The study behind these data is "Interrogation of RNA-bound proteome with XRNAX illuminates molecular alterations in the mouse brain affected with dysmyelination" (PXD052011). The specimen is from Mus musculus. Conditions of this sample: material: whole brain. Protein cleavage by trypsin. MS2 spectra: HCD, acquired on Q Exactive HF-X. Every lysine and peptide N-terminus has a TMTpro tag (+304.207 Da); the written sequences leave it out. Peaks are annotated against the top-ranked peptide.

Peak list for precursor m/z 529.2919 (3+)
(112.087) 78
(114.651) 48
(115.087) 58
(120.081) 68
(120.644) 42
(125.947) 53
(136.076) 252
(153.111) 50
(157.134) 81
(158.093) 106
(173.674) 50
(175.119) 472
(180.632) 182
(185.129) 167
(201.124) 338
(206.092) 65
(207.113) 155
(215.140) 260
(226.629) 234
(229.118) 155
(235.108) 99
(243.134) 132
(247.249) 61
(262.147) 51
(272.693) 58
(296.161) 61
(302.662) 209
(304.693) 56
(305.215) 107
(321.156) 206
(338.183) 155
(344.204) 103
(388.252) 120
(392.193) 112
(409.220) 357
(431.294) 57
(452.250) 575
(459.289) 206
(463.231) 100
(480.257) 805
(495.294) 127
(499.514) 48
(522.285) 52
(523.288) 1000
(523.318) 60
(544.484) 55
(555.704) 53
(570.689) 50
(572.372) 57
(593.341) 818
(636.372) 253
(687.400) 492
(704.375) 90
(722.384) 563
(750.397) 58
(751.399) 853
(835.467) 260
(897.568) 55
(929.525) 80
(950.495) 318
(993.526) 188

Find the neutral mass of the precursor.
Result 1584.854 Da; calc: (m/z − 1.00728) × 3.

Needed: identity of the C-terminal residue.
It is arginine (R).

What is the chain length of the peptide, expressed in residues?
Peptide length = 11 residues.

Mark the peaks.
175.119 y1; 338.183 y2; 409.220 y3; 480.257 y4; 593.341 y5; 722.384 y6; 835.467 y7; 950.495 y8; 452.250 b1; 523.288 b2; 636.372 b3; 751.399 b4; 993.526 b6; 158.093 y1-NH3; 321.156 y2-NH3; 392.193 y3-NH3; 463.231 y4-NH3; 704.375 y6-H2O; 459.289 b2-CH4SO; 572.372 b3-CH4SO; 687.400 b4-CH4SO; 929.525 b6-CH4SO; 495.294 a2; 157.134 internal AL-CO; 185.129 internal AL; 201.124 internal LD-CO; 207.113 internal AY-CO; 215.140 internal IE-CO; 229.118 internal LD; 235.108 internal AY; 243.134 internal IE; 112.087 imm. R-NH3; 136.076 imm. Y; 305.215 cleaved tag

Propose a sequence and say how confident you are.
1. M(ox)ALDIEIAAYR, 99%

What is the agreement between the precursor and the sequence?
With a calculated m/z of 529.2908, the error comes to +2.0 ppm.

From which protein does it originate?
Alpha-internexin (Ina, P46660), residues 387 to 397 (other genes whose proteins hold it: 3).